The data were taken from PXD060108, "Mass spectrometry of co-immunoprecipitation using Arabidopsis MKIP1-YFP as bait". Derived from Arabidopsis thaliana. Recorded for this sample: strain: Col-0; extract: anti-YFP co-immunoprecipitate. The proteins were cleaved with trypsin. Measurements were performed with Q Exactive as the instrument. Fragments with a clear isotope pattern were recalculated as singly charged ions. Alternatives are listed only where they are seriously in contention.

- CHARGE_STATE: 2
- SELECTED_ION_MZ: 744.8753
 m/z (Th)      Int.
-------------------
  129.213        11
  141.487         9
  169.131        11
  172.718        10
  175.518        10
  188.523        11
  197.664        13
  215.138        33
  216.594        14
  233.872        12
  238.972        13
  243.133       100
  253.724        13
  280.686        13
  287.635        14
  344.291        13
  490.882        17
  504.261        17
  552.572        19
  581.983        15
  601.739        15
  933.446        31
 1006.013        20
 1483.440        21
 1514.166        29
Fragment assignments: 504.26 is y4; 933.45 is y8; 243.13 is b2 +IE; 215.14 is a2
Best hit: IEVDVSNLDIEDK
Confidence in the match: 90%
Modifications: none | Formula: C63H105N15O26 | Calculated monoisotopic mass: 1487.7355 Da | Error: +0.4 ppm | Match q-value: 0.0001 | Measured neutral mass: 1487.736 Da